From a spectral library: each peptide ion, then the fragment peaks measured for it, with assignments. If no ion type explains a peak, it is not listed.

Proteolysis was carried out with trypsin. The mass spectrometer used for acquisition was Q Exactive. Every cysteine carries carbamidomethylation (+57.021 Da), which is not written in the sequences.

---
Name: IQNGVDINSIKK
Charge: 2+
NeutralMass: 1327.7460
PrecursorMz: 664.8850
MZ: [129.103,147.113,172.071,201.124,225.124,229.119,242.151,275.209,386.167,475.319,589.371,702.456,817.473,973.565,1087.603,1197.661]
i: [100,15,9,7,23,8,48,12,7,11,16,10,33,11,56,23]
assignment: ["y1-18","y1","int. NG","int. SI","b2-17","int. DI","b2","y2","int. NGVD","y4","y5","y6","y7","y9","y10","y11-18"]
Confidence: very high